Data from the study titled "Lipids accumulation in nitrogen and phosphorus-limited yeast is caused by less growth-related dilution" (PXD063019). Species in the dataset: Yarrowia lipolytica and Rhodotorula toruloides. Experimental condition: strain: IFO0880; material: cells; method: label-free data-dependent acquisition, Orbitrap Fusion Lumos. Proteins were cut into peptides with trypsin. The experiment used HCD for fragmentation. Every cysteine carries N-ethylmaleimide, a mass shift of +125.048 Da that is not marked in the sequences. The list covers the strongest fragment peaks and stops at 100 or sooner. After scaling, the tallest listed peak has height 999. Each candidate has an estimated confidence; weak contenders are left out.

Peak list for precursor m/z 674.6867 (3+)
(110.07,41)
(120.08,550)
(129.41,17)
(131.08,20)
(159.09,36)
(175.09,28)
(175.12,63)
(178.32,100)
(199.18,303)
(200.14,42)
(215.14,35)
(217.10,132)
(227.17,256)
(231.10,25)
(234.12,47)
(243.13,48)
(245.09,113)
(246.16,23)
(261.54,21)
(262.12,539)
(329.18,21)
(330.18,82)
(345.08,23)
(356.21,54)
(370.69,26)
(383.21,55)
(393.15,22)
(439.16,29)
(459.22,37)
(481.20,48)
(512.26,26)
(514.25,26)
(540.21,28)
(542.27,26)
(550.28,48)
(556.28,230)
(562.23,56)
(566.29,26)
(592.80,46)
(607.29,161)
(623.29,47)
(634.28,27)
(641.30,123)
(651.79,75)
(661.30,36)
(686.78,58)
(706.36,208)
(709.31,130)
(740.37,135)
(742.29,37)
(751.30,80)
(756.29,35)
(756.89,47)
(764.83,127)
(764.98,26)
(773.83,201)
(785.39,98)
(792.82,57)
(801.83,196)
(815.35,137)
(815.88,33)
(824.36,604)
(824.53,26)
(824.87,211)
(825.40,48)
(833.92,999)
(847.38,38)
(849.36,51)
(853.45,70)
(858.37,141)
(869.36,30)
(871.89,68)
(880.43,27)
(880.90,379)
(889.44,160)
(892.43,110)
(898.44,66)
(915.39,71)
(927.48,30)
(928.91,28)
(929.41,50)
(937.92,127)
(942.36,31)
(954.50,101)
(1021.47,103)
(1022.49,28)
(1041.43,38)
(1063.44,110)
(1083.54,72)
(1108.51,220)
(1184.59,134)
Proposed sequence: ILEPGTGGLTETLVEEHAR - 0.99
Modifications: none | Chemical formula: C87H144N24O31 | Mass error: -2.3 ppm | Share of listed intensity explained: 36% | Bonds covered: 15 of 18 | Protein: Large ribosomal subunit protein uL29m (FGENESH: predicted gene_14.229, A0A0K3CPB7) | Residues: 271-289 | Protein's organism: Rhodotorula toruloides
Peaks accounted for:
175.12: y1 +R
246.16: y2 +A
383.21: y3 +H
512.26: y4 +E
641.30: y5 +E
740.37: y6 +V
370.69: y6++
853.45: y7 +L
954.50: y8 +T
1083.54: y9 +E
542.27: y9++
1184.59: y10 +T
592.80: y10++
706.36: y13++ +GGL
756.89: y14++ +T
785.39: y15++ +G
833.92: y16++ +P
556.28: y16+++
898.44: y17++ +E
227.17: b2 +IL
356.21: b3 +E
623.29: y5-H2O
825.40: y16-NH3++
889.44: y17-H2O++
199.18: a2
329.18: internal-TGGL
110.07: Imm-H